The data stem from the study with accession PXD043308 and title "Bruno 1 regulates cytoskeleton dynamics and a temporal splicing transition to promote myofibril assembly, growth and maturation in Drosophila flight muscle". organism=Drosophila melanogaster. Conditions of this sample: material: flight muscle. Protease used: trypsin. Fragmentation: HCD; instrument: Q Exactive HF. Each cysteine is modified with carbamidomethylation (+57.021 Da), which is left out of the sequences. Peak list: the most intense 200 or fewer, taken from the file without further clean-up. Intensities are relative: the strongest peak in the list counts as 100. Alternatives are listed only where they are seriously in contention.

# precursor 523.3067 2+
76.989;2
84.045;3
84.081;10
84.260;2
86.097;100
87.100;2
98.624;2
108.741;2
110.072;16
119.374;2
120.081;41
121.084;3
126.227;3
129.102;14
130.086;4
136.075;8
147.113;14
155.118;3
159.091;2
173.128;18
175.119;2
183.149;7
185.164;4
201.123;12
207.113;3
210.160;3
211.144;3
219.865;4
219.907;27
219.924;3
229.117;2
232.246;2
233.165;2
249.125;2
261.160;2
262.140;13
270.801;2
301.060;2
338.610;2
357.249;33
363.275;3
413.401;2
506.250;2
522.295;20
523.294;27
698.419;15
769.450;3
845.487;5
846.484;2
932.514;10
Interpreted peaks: 147.113 [y1], 357.249 [y3], 698.419 [y7], 845.487 [y8], 932.514 [y9], 201.123 [b2], 129.102 [y1-H2O], 130.086 [y1-NH3], 173.128 [a2], 183.149 [internal LP-CO], 211.144 [internal LP], 84.081 [imm. K-NH3], 86.097 [imm. L/I], 120.081 [imm. F], 87.100 [imm. L/I+i], 121.084 [imm. F+i], 846.484 [y8+i]
Ranked matches:
1) ISFGNGLPLK (high)
Molecular formula: C49H80N12O13
Theoretical neutral mass: 1044.5968 Da
Error: +2.0 ppm
Explained intensity: 62%
Bond coverage: 5 of 9
Precursor neutral mass: 1044.599 Da
Order taken from the database: G4-L7, P8-L9